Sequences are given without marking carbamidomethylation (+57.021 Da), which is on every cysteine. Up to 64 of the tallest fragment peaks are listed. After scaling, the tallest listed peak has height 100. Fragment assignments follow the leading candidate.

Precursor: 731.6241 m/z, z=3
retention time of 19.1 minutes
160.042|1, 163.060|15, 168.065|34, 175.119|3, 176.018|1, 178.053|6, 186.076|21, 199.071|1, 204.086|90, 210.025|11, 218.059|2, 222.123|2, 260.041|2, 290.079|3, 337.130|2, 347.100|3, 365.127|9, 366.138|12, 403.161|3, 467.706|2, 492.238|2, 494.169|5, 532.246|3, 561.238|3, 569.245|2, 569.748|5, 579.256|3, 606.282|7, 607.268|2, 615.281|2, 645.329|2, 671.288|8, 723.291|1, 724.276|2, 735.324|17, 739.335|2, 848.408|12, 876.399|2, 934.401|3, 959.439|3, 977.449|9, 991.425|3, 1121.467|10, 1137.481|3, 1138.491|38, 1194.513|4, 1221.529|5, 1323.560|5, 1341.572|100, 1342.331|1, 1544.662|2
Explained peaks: 175.119: y1, 532.246: y4, 645.329: y5, 934.401: y7, 467.706: y7++, 991.425: y8, 365.127: b3, 494.169: b4, 337.130: a3, 168.065: HexNAc-2H2O oxonium, 186.076: HexNAc-H2O oxonium, 204.086: HexNAc oxonium, 366.138: HexHexNAc oxonium, 569.748: Y0++, 671.288: Y1++, 1138.491: Y0, 1341.572: Y1, 1544.662: Y2, 218.059: GC internal, 290.079: CE internal, 347.100: GCE internal, 403.161: CEI internal
Best match: FGCEIENN[+1054.3700]R
P(correct): 90%
Not ruled out: none
Modifications: an N-glycan of composition HexNAc2Hex4 on N8; Molecular formula: C86H137N17O47S; Matched intensity: 72%; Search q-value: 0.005; From protein: Zinc-alpha-2-glycoprotein (AZGP1, P25311); Protein positions: 121-129; Organism: Homo sapiens; Residues the ladder does not order: E6-N8

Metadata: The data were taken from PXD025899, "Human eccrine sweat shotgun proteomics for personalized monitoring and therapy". Taxon: Homo sapiens. The sample: run type: pooled QC. Digestion: trypsin. MS instrument: Q Exactive Plus | fragmentation: HCD.